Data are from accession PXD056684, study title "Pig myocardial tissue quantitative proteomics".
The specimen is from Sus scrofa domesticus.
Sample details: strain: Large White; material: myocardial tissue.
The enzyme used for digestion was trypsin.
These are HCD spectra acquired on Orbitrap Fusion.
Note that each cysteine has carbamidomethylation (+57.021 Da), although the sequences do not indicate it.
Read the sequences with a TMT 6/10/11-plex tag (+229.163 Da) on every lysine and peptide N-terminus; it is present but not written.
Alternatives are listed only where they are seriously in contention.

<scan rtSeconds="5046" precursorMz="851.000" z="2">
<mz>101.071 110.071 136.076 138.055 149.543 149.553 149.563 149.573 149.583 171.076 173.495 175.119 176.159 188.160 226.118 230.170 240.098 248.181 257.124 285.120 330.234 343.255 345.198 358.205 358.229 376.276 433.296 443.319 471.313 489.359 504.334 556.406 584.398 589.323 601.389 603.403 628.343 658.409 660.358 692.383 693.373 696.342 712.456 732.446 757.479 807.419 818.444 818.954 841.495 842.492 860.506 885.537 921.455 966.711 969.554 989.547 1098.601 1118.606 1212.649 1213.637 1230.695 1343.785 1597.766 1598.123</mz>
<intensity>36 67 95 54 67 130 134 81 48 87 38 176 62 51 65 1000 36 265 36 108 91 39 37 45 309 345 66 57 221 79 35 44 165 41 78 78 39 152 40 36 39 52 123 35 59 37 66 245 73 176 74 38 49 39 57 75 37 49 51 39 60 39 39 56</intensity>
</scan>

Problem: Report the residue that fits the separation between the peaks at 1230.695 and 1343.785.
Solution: For a gap of 113.090, the match is leucine or isoleucine (L/I), with residue mass 113.084.

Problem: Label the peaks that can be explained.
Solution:
m/z 230.170: whole tag
m/z 376.276: y_1
m/z 358.229: b_1
m/z 471.313: b_2
m/z 842.492: parent-NH3^2
m/z 584.398: b_3
m/z 712.456: b_4
m/z 330.234: a_1
m/z 489.359: y_2
m/z 603.403: y_3
m/z 989.547: y_6
m/z 860.506: y_5
m/z 841.495: b_5
m/z 1230.695: y_8
m/z 969.554: b_6
m/z 443.319: a_2
m/z 1212.649: b_8
m/z 556.406: a_3
m/z 1343.785: y_9
m/z 1098.601: b_7
m/z 101.071: immonium Q
m/z 732.446: y_4

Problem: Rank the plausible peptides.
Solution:
1) QLLQEQENLK	almost certain, 99%

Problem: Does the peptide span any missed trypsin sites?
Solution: Missed sites: 0.

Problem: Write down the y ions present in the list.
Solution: y1, y2, y3, y4, y5, y6, y8 and y9.

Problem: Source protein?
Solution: Desmoplakin (A0A480EUM4), residues 1676 to 1685; it is shared, with other genes numbering 5.

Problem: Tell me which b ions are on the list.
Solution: b1, b2, b3, b4, b5, b6, b7 and b8.